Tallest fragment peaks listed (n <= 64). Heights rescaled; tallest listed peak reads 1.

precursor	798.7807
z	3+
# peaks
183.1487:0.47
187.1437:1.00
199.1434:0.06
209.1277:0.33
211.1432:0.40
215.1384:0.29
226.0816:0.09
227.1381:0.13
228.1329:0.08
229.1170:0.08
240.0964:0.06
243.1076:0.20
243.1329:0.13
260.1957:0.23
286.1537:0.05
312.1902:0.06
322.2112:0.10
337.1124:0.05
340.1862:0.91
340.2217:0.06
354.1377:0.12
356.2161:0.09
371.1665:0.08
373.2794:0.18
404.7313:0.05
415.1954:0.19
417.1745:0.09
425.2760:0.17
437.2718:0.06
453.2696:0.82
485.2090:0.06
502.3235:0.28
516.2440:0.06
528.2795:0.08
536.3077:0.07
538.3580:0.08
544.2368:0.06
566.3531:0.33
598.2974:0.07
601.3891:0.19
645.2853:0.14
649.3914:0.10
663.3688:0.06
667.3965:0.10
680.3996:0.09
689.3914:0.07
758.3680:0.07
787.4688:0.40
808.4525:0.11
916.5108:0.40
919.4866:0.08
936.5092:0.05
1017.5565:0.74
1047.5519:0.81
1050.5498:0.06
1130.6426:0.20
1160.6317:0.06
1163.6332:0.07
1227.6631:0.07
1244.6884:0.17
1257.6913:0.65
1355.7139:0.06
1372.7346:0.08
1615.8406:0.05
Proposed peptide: TLPLELINQQNLTEWVEILK (confidence 99%)
PTMs: none; Elemental formula: C110H180N26O33; Monoisotopic mass: 2393.3206 Da; Error: -0.1 ppm; Intensity explained: 61%; Cleavages seen: 14 of 19; Observed mass: 2393.320 Da; Peptide ends: one end was not made by the enzyme
Marked peaks:
187.14,y3^2
215.14,b2
260.20,y2
312.19,b3
340.19,internal PLE
356.22,internal LEL
371.17,internal NQQ
373.28,y3
415.20,internal EWV
417.17,internal TEW
425.28,b4
453.27,internal LPLE
485.21,internal NQQN
502.32,y4
516.24,internal TEWV
528.28,internal WVEI
536.31,b5-18
544.24,internal EWVE
566.35,internal PLELI
601.39,y5
649.39,b6-18
667.40,b6
680.40,internal PLELIN
787.47,y6
916.51,y7
1017.56,y8
1130.64,y9
1227.66,y10-17
1244.69,y10
1355.71,y11-17
1372.73,y11

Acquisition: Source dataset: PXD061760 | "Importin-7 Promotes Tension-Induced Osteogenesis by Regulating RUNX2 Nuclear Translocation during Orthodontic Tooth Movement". The sample was sourced from Rattus norvegicus. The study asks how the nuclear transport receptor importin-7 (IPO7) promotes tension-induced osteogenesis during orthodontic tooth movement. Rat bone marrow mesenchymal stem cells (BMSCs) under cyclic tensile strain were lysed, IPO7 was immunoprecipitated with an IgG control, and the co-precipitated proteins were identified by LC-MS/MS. Sample details: material: bone marrow mesenchymal stem cells (lysate); pull-down: anti-IPO7 antibody; extract: immunoprecipitate. Peptides were generated by digestion with trypsin. The instrument was Q Exactive. Where isotope peaks gave a fragment's charge, it was converted to its singly charged m/z.